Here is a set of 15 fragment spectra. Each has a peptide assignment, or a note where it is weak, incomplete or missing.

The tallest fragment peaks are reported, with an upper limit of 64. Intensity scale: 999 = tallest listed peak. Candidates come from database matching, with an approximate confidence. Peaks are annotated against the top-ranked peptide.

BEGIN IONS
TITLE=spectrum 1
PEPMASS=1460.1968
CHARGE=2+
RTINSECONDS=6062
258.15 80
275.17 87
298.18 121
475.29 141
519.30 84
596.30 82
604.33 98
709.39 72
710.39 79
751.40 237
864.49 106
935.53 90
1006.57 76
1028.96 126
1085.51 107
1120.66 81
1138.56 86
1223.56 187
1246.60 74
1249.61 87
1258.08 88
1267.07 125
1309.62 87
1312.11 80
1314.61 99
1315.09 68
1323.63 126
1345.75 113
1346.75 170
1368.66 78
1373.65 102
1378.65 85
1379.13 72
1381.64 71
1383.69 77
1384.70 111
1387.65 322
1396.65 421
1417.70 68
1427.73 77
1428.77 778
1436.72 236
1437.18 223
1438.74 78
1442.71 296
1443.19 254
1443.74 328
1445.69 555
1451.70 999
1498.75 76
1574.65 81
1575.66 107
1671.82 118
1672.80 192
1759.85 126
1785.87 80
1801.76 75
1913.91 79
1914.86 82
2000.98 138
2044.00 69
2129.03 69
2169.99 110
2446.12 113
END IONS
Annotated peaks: 275.17 y2+ +QK | 475.29 y4+ +SI | 604.33 y5+ +E | 751.40 y6+ +F | 864.49 y7+ +I | 935.53 y8+ +A | 1006.57 y9+ +A | 1383.69 y12+ +PE[Cation:K]L | 1671.82 y15+ +SSN | 298.18 b3+ +SPL | 258.15 y2-NH3+ | 1451.70 p-NH3++ | 1384.70 y12+ M+1
Sequence: SPLMSEFQSQISSNPELAAIFESIQK with a potassium ion in place of a proton (+37.956 Da) (unlocalised)
Confidence in the match: 40%

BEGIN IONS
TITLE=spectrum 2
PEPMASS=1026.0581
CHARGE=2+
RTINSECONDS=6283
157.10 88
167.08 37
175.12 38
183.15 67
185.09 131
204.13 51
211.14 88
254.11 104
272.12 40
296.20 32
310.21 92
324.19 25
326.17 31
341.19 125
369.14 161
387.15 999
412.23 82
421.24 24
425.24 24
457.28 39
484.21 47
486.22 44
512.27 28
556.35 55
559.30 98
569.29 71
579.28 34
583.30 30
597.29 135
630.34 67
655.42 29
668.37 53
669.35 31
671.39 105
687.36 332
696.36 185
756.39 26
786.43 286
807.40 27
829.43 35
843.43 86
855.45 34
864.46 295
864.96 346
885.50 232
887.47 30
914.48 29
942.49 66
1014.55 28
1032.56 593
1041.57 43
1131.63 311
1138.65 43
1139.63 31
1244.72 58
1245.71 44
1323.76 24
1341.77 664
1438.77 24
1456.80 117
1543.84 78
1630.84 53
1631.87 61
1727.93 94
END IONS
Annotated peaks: 204.13 y2+ +GK | 341.19 y3+ +H | 412.23 y4+ +A | 559.30 y5+ +F | 630.34 y6+ +A | 687.36 y7+ +G | 786.43 y8+ +V | 885.50 y9+ +V | 1032.56 y10+ +F | 1131.63 y11+ +V | 1244.72 y12+ +I | 1341.77 y13+ +P | 671.39 y13++ | 1456.80 y14+ +D | 1543.84 y15+ +S | 1630.84 y16+ +S | 1727.93 y17+ +P | 864.46 y17++ | 324.19 b3+ +[Glu->pyro-Glu]-ELV | 421.24 b4+ +P | 807.40 b8+ | 1438.77 y14-H2O+ | 855.45 y17-H2O++ | 296.20 a3+ | 157.10 VG internal | 167.08 PS-H2O internal | 183.15 PI-CO internal | 185.09 PS internal | 211.14 PI internal | 254.11 PSS-H2O internal | 272.12 PSS internal | 310.21 LVP internal | 326.17 DPI internal | 387.15 PSSD internal | 425.24 DPIV internal | 457.28 PIVF internal | 484.21 PSSDP internal | 556.35 PIVFV internal | 597.29 PSSDPI internal | 655.42 PIVFVV internal | 864.96 y17++ M+1
Sequence: [Glu->pyro-Glu]-ELVPSSDPIVFVVGAFAHGK
Confidence in the match: 65%

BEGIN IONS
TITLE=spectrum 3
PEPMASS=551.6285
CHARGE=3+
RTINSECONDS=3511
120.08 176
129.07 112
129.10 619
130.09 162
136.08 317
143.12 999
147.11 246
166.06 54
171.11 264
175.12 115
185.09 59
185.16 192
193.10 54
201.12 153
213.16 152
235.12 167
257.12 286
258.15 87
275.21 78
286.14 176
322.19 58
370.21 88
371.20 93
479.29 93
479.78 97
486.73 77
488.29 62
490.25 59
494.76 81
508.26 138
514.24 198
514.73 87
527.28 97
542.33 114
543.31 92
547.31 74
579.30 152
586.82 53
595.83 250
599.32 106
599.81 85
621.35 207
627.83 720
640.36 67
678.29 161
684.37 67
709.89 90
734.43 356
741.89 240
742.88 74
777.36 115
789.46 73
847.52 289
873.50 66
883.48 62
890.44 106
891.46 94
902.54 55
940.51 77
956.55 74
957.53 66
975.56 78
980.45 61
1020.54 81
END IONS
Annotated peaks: 147.11 y1+ +K | 275.21 y2+ +K | 873.50 y7+ | 1020.54 y8+ +M[Oxidation] | 579.30 y9++ +H | 627.83 y10++ +P | 684.37 y11++ +I | 741.89 y12++ +D | 171.11 b2+ +AV | 286.14 b3+ +D | 129.10 y1-H2O+ | 130.09 y1-NH3+ | 956.55 y8-CH4SO+ | 595.83 y10-CH4SO++ | 709.89 y12-CH4SO++ | 143.12 a2+ | 258.15 a3+
Sequence: AVDIPHM[Oxidation]DIE[Carbamidomethyl]ALKK
Confidence in the match: 40%
Close rivals: AVDIPHM[Oxidation]D[Carbamidomethyl]IEALKK - 30%
The site of the modification is ambiguous.

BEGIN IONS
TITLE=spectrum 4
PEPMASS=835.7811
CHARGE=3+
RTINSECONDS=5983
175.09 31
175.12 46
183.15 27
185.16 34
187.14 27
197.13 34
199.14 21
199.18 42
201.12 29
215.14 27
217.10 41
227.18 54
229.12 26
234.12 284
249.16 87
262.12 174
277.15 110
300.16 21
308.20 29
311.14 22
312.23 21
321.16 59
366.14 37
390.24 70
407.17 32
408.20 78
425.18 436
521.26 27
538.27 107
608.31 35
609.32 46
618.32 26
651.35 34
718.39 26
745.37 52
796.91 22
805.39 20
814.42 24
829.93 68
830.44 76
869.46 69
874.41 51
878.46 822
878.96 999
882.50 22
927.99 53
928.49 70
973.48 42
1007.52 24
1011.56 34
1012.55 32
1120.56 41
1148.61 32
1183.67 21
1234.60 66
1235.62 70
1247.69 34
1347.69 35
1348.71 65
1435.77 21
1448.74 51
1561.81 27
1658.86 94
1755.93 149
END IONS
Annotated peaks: 321.16 y2+ +C[Propionamide]K | 408.20 y3+ +S | 608.31 y5+ +SI | 745.37 y6+ +H | 874.41 y7+ +E | 973.48 y8+ +V | 1120.56 y9+ +F | 1234.60 y10+ +N | 1347.69 y11+ +L | 1448.74 y12+ +T | 1561.81 y13+ +L | 1658.86 y14+ +P | 829.93 y14++ | 1755.93 y15+ +P | 878.46 y15++ | 927.99 y16++ +V | 262.12 b2+ +NF | 425.18 b3+ +Y | 538.27 b4+ +I | 651.35 b5+ +I | 869.46 y15-H2O++ | 407.17 b3-H2O+ | 830.44 b7-NH3+ | 234.12 a2+ | 187.14 LT-CO internal | 197.13 VP internal | 199.18 II-CO internal | 201.12 SI internal | 215.14 LT internal | 227.18 II internal | 229.12 VE internal | 249.16 YI-CO internal | 277.15 YI internal | 308.20 PPL internal | 311.14 FY internal | 390.24 YII internal | 878.96 y15++ M+1 | 928.49 y16++ M+1
Sequence: NFYIIVPPLTLNFVEHSISC[Propionamide]K
Confidence in the match: 75%

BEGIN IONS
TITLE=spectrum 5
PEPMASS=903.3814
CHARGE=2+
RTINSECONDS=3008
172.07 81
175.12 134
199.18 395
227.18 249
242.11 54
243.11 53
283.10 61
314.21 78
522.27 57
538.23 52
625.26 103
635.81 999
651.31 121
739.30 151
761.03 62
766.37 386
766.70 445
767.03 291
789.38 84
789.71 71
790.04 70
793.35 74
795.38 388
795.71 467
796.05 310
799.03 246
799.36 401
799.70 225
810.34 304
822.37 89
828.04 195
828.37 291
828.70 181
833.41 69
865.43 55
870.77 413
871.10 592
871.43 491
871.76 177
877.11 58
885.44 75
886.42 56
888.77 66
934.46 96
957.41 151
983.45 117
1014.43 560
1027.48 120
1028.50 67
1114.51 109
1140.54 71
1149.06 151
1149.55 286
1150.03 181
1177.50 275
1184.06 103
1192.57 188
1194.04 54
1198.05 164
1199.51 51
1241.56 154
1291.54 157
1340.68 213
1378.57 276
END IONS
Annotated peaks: 175.12 y1+ +R | 538.23 y4+ +AM[Dioxidation]E | 625.26 y5+ +S | 739.30 y6+ +N | 810.34 y7+ +A | 957.41 y8+ +F | 1014.43 y9+ +G | 1177.50 y10+ +Y | 1291.54 y11+ +N | 1378.57 y12+ +S | 172.07 b2+ +GN | 243.11 b3+ +A | 283.10 b4-NH3+
Sequence: GNAGQSNYGFANSAM[Dioxidation]ER
Confidence in the match: 85%
PTMs: dioxidation on M15; Chemical formula: C72H108N24O29S; From protein: Fatty acid synthase (FASN, P49327)

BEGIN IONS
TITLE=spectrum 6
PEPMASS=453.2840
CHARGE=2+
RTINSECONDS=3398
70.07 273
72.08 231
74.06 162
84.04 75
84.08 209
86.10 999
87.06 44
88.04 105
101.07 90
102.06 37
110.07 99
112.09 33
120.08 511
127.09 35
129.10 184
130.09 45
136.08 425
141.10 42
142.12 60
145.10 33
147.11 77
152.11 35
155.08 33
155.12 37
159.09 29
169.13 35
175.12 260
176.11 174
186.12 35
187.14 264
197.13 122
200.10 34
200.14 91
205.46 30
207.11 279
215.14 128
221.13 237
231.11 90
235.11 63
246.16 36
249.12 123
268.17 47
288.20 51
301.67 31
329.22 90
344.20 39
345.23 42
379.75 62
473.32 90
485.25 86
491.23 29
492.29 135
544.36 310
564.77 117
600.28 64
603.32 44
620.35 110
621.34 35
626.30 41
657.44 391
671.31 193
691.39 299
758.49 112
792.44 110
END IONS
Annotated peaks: 175.12 y1+ +R | 288.20 y2+ +I | 473.32 y3+ +K[Carbamidomethyl] | 544.36 y4+ +A | 657.44 y5+ +L | 329.22 y5++ | 758.49 y6+ +T | 379.75 y6++ | 249.12 b2+ +FT | 231.11 b2-H2O+ | 344.20 b3-H2O+ | 221.13 a2+ | 74.06 immonium T | 86.10 immonium L/I | 112.09 immonium R-NH3 | 120.08 immonium F
Sequence: FTLAK[Carbamidomethyl]IR
Confidence in the match: 75%

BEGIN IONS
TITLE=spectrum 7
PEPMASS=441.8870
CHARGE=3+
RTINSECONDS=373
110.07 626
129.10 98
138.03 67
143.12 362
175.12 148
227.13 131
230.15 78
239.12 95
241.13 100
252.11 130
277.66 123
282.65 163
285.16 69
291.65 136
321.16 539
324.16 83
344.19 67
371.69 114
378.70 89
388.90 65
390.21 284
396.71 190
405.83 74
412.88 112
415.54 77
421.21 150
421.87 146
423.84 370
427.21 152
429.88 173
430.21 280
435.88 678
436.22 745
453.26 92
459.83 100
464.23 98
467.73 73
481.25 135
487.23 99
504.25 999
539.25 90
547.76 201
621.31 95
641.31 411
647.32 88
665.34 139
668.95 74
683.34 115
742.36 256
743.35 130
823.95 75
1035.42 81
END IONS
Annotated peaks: 175.12 y1+ +R | 390.21 y3+ +QS | 504.25 y4+ +N | 641.31 y5+ +H | 321.16 y5++ | 742.36 y6+ +T | 371.69 y6++ | 547.76 y9++ +NHT | 412.88 y10+++ +K[Methyl] | 230.15 b2+ +SK[Methyl] | 344.19 b3+ +N | 481.25 b4+ +H | 241.13 b4++ | 291.65 b5++ +T | 683.34 b6+ +T | 467.73 b8++ +HN | 487.23 y4-NH3+ | 539.25 y9-NH3++ | 464.23 b4-NH3+ | 282.65 b5-H2O++ | 665.34 b6-H2O+ | 453.26 a4+ | 435.88 p-H2O+++ | 436.22 p-NH3+++ | 252.11 NH internal | 110.07 immonium H
Sequence: SK[Methyl]NHTTHNQSR
Confidence in the match: 90%
PTMs: methylation on K2; Chemical formula: C52H86N22O19; From protein: Large ribosomal subunit protein eL29 (RPL29, P47914)

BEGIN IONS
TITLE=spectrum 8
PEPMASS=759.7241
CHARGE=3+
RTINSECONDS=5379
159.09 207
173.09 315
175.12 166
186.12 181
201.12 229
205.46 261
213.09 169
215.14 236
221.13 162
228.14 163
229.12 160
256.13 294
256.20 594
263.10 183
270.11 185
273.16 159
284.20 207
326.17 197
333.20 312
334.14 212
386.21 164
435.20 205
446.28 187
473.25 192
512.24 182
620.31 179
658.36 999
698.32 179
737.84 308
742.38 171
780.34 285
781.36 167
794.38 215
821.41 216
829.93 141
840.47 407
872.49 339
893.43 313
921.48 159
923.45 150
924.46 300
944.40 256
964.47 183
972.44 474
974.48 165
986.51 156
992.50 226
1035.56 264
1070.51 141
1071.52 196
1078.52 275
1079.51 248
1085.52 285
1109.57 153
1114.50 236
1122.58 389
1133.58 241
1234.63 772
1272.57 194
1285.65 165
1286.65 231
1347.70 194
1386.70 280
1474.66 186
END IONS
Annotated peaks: 333.20 y2+ +WK | 446.28 y3+ +L | 658.36 y5+ +PD | 872.49 y7+ +LT | 1035.56 y8+ +Y | 1122.58 y9+ +S | 1285.65 y10+ +Y | 1386.70 y11+ +T | 829.93 y13++ +SK[Carbamidomethyl] | 173.09 b2+ +AT | 992.50 b9+ | 742.38 y6-NH3+ | 821.41 y13-NH3++ | 964.47 b17-NH3++ | 326.17 PDL internal | 334.14 FDA internal | 159.09 immonium W | 1286.65 y10+ M+1
Sequence: ATFDAISK[Carbamidomethyl]TYSYLTPDLWK
Confidence in the match: 65%

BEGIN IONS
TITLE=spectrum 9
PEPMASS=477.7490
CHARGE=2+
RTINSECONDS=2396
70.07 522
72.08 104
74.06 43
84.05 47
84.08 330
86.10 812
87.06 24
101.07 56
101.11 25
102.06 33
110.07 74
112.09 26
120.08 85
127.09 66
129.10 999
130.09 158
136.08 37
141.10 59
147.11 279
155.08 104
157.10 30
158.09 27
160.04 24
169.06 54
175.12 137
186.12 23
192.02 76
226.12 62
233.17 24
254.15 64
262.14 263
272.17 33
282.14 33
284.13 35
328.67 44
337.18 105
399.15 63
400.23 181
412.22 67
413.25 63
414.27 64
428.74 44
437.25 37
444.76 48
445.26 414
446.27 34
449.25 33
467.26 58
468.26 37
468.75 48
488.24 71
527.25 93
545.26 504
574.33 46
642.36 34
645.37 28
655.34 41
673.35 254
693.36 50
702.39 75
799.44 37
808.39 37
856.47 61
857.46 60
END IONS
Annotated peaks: 147.11 y1+ +K | 262.14 y2+ +D | 488.24 y4+ +PE | 545.26 y5+ +G | 673.35 y6+ +K | 337.18 y6++ | 169.06 b2+ +AD[Dehydrated] | 282.14 b3+ +I | 467.26 b5+ +KG | 693.36 b7+ +PE | 808.39 b8+ +D | 129.10 y1-H2O+ | 130.09 y1-NH3+ | 527.25 y5-H2O+ | 655.34 y6-H2O+ | 328.67 y6-NH3++ | 449.25 b5-H2O+ | 254.15 a3+ | 468.75 p-H2O++ | 127.09 GP-CO internal | 155.08 GP internal | 186.12 KG internal | 284.13 GPE internal | 399.15 GPED internal | 412.22 KGPE internal | 70.07 immonium P | 84.05 immonium E-H2O | 84.08 immonium K-NH3 | 86.10 immonium L/I | 101.11 immonium K | 102.06 immonium E
Sequence: AD[Dehydrated]IKGPEDK
Confidence in the match: 90%
PTMs: dehydration on D2; Chemical formula: C41H67N11O15; From protein: ATP synthase F(1) complex subunit gamma, mitochondrial (ATP5F1C, P36542)

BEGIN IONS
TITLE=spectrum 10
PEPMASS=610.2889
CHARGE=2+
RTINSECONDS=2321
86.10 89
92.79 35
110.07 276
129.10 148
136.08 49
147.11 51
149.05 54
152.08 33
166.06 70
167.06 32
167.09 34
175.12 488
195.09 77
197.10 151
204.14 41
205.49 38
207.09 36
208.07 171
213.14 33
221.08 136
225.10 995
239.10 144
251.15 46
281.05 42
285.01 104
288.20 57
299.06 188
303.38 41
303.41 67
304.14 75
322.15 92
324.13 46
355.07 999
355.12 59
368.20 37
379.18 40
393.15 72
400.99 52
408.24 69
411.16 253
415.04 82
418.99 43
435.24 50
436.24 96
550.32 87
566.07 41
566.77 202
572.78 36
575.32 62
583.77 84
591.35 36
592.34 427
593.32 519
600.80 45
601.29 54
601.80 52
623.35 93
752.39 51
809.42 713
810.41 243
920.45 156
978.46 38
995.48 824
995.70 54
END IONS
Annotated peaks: 175.12 y1+ +R | 288.20 y2+ +I | 623.35 y5+ +TAY | 752.39 y6+ +E | 809.42 y7+ +G | 995.48 y8+ +E[Carbamidomethyl] | 566.77 y9++ +H | 225.10 b2+ +SH | 411.16 b3+ +E[Carbamidomethyl] | 978.46 y8-NH3+ | 207.09 b2-H2O+ | 393.15 b3-H2O+ | 197.10 a2+ | 601.29 p-H2O++ | 324.13 HE[Carbamidomethyl] internal | 86.10 immonium L/I | 110.07 immonium H | 136.08 immonium Y
Sequence: SHE[Carbamidomethyl]GETAYIR
Confidence in the match: 75%

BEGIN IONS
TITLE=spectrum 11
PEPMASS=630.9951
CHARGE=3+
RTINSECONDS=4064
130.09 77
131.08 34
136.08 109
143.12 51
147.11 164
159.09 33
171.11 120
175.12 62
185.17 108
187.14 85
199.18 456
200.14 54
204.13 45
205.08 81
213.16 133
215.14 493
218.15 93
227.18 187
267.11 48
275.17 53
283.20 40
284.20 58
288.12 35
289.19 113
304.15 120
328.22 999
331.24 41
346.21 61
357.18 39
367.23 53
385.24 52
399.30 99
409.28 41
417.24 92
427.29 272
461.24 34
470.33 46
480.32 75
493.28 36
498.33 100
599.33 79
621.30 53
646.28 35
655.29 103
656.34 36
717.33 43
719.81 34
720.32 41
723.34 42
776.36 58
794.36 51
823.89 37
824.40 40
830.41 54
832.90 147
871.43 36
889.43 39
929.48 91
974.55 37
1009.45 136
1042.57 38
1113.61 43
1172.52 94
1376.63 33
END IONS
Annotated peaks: 147.11 y1+ +K | 218.15 y2+ +A | 289.19 y3+ +A | 723.34 y6+ +SEW[Dioxidation] | 794.36 y7+ +A | 1009.45 y9+ +SQ | 1172.52 y10+ +Y | 655.29 y11++ +H | 719.81 y12++ +E | 776.36 y13++ +L | 832.90 y14++ +I | 227.18 b2+ +LI | 130.09 y1-NH3+ | 200.14 y2-H2O+ | 646.28 y11-H2O++ | 823.89 y14-H2O++ | 199.18 a2+ | 288.12 ASE internal | 493.28 ILEH internal | 136.08 immonium Y | 159.09 immonium W | 720.32 y12++ M+1
Sequence: LIILEHYSQASEW[Dioxidation]AAK
Confidence in the match: 85%
PTMs: dioxidation on W13; Chemical formula: C86H131N21O27; From protein: Glucosamine-6-phosphate deaminase 1 (GNPDA1, P46926)

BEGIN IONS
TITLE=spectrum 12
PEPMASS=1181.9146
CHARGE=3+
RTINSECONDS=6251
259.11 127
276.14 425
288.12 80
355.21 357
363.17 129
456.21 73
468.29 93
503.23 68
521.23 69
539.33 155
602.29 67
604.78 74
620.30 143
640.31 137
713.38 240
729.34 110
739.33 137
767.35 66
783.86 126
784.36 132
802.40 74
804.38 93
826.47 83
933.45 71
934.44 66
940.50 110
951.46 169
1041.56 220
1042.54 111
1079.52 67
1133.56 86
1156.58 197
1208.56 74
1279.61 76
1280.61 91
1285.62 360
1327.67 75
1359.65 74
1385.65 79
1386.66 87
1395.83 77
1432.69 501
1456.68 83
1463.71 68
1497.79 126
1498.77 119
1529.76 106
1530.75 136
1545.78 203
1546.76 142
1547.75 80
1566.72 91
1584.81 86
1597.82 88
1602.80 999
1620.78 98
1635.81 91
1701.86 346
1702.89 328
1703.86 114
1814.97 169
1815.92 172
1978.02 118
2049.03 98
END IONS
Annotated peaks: 355.21 y3+ +HAK | 468.29 y4+ +I | 539.33 y5+ +A | 713.38 y6+ +C[Propionamide] | 826.47 y7+ +L | 940.50 y8+ +N | 1041.56 y9+ +T | 1156.58 y10+ +D | 1285.62 y11+ +E | 1432.69 y12+ +F | 1545.78 y13+ +L | 1602.80 y14+ +G | 1701.86 y15+ +V | 1814.97 y16+ +L | 1978.02 y17+ +Y | 2049.03 y18+ +A | 1547.75 y28++ | 276.14 b2+ +FQ | 363.17 b3+ +S | 521.23 b5+ +SA | 620.30 b6+ +V | 767.35 b7+ +M[Oxidation] | 951.46 b9+ +AL | 1079.52 b10+ +Q | 1208.56 b11+ +E | 1279.61 b12+ +A | 1566.72 b15+ +SEA | 1584.81 y14-H2O+ | 259.11 b2-NH3+ | 503.23 b5-H2O+ | 602.29 b6-H2O+ | 933.45 b9-H2O+ | 934.44 b9-NH3+ | 288.12 EAS internal | 1280.61 b12+ M+1
Sequence: FQSSAVM[Oxidation]ALQEASEAYLVGLFEDTNLC[Propionamide]AIHAK
Confidence in the match: 90%
PTMs: oxidation on M7 and propionamide on C27; Chemical formula: C156H243N39O51S2; From protein: Histone H3.2 (H3C15, Q71DI3)

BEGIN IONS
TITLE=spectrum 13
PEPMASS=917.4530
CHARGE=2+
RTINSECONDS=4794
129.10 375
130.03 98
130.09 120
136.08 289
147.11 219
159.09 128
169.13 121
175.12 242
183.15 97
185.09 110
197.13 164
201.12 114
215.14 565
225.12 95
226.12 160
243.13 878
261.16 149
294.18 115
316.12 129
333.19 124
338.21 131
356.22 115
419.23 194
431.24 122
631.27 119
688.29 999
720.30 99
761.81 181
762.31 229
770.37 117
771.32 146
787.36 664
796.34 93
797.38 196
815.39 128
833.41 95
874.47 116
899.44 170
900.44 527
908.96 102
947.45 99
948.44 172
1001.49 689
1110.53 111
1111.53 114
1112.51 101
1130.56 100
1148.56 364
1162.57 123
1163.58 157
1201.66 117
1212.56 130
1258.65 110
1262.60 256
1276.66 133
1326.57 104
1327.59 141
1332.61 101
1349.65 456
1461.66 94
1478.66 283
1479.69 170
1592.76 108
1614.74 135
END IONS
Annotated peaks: 147.11 y1+ +K | 261.16 y2+ +N | 419.23 y4+ +GT | 631.27 y6+ +D[Dehydrated]D | 688.29 y7+ +G | 787.36 y8+ +V | 900.44 y9+ +L | 1001.49 y10+ +T | 1148.56 y11+ +F | 1262.60 y12+ +N | 1349.65 y13+ +S | 1478.66 y14+ +E | 243.13 b2+ +EL | 356.22 b3+ +L | 833.41 b7+ | 129.10 y1-H2O+ | 130.09 y1-NH3+ | 1130.56 y11-H2O+ | 1332.61 y13-NH3+ | 1461.66 y14-NH3+ | 225.12 b2-H2O+ | 338.21 b3-H2O+ | 815.39 b7-H2O+ | 215.14 a2+
Sequence: ELLESNFTLVGD[Dehydrated]DGTNK
Confidence in the match: 45%
Close rivals: ELLESNFTLVGDD[Dehydrated]GTNK - 45%
The site of the modification is ambiguous.
From protein: PAT complex subunit CCDC47 (CCDC47, Q96A33)

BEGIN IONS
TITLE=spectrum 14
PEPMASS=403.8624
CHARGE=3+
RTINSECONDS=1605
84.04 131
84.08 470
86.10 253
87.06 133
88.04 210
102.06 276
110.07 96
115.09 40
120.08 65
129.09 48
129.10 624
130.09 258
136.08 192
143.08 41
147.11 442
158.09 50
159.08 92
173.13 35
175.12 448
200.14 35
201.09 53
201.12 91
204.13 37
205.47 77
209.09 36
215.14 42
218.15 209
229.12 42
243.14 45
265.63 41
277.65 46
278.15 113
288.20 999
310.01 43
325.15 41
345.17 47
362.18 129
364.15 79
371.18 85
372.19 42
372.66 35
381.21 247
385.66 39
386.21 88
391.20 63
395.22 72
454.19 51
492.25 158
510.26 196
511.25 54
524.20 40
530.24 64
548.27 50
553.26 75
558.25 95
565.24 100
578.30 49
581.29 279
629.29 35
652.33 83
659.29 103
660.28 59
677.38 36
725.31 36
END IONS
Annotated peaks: 147.11 y1+ +K | 218.15 y2+ +A | 381.21 y3+ +Y | 510.26 y4+ +E | 581.29 y5+ +A | 652.33 y6+ +A | 548.27 y9++ +KEE[Carbamidomethyl] | 243.14 b2+ +NK | 372.19 b3+ +E | 558.25 b4+ +E[Carbamidomethyl] | 629.29 b5+ +A | 129.10 y1-H2O+ | 130.09 y1-NH3+ | 200.14 y2-H2O+ | 201.12 y2-NH3+ | 492.25 y4-H2O+ | 87.06 a1+ | 364.15 AEY internal | 84.04 immonium E-H2O | 84.08 immonium K-NH3 | 102.06 immonium E | 136.08 immonium Y
Sequence: NKEE[Carbamidomethyl]AAEYAK
Confidence in the match: 65%
Close rivals: NKE[Carbamidomethyl]EAAEYAK - 10%
The site of the modification is ambiguous.

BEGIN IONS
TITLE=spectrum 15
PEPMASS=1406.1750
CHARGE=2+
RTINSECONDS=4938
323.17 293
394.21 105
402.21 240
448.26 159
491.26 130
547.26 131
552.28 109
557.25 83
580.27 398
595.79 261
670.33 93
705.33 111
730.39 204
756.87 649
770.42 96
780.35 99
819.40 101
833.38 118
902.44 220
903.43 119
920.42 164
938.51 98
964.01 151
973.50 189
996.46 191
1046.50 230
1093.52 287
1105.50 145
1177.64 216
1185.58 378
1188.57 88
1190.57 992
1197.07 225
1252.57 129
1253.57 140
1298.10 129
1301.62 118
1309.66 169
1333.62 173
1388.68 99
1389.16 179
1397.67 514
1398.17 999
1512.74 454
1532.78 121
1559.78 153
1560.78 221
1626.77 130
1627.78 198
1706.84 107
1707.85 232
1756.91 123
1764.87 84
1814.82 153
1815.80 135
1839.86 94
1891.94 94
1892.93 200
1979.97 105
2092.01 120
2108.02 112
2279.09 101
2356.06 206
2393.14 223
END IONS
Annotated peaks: 705.33 y6+ | 833.38 y8+ +GA | 920.42 y9+ +S | 1105.50 y11+ +GQ | 1252.57 y12+ +F | 1512.74 y14+ +FI | 756.87 y14++ | 1626.77 y15+ +N | 557.25 b6+ | 670.33 b7+ +L | 973.50 b9+ +FR | 1185.58 b11+ +PD | 1559.78 b14+ +NFI | 1706.84 b15+ +F | 1891.94 b17+ +GQ | 402.21 y3-H2O+ | 1397.67 p-NH3++ | 1253.57 y12+ M+1 | 1398.17 p-NH3++ M+1 | 1560.78 b14+ M+1 | 1627.78 y15+ M+1
Sequence: SGAFGHLFRPDNFIFGQSGAGNNW[Oxidation]AK
Confidence in the match: 35%

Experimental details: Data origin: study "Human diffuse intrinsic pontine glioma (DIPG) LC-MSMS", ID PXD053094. Organism: Homo sapiens. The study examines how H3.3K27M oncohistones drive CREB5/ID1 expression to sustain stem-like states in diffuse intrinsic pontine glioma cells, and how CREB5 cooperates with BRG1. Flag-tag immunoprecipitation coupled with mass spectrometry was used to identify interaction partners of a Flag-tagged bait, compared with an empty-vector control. The sample was digested using trypsin. The fragmentation method was HCD, and the measurements were made on Q Exactive HF.